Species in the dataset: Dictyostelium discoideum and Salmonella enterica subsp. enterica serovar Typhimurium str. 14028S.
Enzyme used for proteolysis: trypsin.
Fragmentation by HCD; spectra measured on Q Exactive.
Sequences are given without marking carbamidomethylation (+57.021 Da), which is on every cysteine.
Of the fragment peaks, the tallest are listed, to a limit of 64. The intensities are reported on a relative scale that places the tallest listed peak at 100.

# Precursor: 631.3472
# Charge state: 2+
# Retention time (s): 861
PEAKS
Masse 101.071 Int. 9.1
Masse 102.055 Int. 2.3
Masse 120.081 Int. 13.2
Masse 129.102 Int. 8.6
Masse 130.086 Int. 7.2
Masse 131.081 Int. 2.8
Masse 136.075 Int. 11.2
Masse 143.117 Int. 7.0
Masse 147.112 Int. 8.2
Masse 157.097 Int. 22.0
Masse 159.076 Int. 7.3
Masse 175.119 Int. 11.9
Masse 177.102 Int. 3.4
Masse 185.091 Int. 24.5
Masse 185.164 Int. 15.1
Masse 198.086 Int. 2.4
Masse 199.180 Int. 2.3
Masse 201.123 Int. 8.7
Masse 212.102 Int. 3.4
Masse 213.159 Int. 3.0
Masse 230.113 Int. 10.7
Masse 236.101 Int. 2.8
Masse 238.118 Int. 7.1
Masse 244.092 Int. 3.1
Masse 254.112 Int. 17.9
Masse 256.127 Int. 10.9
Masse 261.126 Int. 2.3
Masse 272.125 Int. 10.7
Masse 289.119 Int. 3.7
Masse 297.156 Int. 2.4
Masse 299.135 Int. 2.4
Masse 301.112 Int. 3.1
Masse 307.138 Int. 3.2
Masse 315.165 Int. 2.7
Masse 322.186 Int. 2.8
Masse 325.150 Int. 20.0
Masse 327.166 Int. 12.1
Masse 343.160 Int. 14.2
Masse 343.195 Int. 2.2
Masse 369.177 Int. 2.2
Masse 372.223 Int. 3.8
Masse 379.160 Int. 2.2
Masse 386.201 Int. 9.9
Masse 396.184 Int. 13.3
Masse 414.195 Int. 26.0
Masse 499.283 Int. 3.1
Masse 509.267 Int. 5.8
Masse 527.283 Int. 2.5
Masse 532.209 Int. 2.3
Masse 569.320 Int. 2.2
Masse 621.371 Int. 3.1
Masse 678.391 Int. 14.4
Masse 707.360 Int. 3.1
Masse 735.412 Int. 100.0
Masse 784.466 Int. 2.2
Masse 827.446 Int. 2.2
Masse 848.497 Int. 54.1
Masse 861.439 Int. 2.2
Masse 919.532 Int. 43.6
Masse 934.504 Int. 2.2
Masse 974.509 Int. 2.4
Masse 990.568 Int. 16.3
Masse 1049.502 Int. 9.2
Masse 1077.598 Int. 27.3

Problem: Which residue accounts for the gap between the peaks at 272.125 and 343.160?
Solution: The gap amounts to 71.035; the matching residue is alanine (A) at residue mass 71.037.

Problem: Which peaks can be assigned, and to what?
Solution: [(175.119, "y1 +R"), (322.186, "y2 +F"), (621.371, "y5 +SVL"), (678.391, "y6 +G"), (735.412, "y7 +G"), (848.497, "y8 +I"), (919.532, "y9 +A"), (990.568, "y10 +A"), (1077.598, "y11 +S"), (185.091, "b2 +SP"), (272.125, "b3 +S"), (343.160, "b4 +A"), (414.195, "b5 +A"), (527.283, "b6 +I"), (254.112, "b3-H2O"), (325.150, "b4-H2O"), (396.184, "b5-H2O"), (509.267, "b6-H2O"), (157.097, "a2"), (315.165, "a4"), (386.201, "a5"), (499.283, "a6"), (131.081, "int SA-CO"), (159.076, "int SA"), (185.164, "int VL-CO"), (212.102, "int SAA-H2O"), (213.159, "int VL"), (230.113, "int SAA"), (238.118, "int PSA-H2O"), (256.127, "int PSA"), (327.166, "int PSAA"), (343.195, "int SAAI"), (120.081, "immonium F")]

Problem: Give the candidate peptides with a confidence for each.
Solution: SPSAAIGGSVLFR (confidence 99%)

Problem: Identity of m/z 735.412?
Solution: The ion y7 gives the peak at m/z 735.412; it corresponds to the last 7 residues (GGSVLFR), charge 1+.

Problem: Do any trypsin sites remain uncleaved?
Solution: Zero missed sites.